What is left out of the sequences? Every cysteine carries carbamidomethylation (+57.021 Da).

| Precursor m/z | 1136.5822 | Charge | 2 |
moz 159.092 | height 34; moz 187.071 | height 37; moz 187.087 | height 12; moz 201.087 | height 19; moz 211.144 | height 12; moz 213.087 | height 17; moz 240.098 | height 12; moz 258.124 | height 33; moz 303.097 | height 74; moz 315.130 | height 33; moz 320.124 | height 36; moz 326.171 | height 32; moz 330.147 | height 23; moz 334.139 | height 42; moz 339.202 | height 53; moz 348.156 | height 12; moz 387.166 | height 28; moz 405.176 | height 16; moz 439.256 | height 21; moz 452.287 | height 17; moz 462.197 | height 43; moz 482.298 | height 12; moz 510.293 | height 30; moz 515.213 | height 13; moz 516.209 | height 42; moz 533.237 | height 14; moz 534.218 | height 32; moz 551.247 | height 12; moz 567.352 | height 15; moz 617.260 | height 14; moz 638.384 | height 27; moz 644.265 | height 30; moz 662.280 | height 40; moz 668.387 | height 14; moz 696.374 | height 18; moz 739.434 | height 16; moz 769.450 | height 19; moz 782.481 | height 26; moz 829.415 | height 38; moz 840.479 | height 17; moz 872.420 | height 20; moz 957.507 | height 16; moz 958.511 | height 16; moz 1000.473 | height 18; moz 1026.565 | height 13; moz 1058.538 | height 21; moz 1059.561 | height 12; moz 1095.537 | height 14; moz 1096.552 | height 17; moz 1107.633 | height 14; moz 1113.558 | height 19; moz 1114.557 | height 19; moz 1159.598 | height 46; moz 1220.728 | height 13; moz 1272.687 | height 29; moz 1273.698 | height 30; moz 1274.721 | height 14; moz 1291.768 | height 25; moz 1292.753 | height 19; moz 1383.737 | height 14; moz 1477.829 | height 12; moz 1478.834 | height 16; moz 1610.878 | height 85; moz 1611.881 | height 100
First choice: EAFGEQPLQLTTKPDLLAWD, 99%
Mods: none | Chemical formula: C104H158N24O33 | Calculated mass: 2271.1423 Da | Share of listed intensity explained: 64% | Bonds covered: 11 of 19 | From protein: E3 SUMO-protein ligase CBX4 (CBX4, O00257) | Residues: 353-372 | Order not shown by the fragments: E1-A2, P7-L8, P14-A18, W19-D20
Fragment annotation:
320.124 y(2)
829.415 y(7)
957.507 y(8)
1159.598 y(10)
1272.687 y(11)
1610.878 y(14)
201.087 b(2)
348.156 b(3)
405.176 b(4)
534.218 b(5)
662.280 b(6)
872.420 b(8)
1000.473 b(9)
1113.558 b(10)
330.147 b(3)-H2O
387.166 b(4)-H2O
516.209 b(5)-H2O
644.265 b(6)-H2O
1095.537 b(10)-H2O
315.130 int(GEQ)
326.171 int(PDL)
334.139 int(FGE)
339.202 int(QPL)
439.256 int(PDLL)
452.287 int(PLQL)
462.197 int(FGEQ)
510.293 int(PDLLA)
696.374 int(PDLLAW)
159.092 imm. W
958.511 y(8) iso1
1114.557 b(10) iso1
1273.698 y(11) iso1
1611.881 y(14) iso1

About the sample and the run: Taxon: Homo sapiens. Precursor fragmentation: HCD.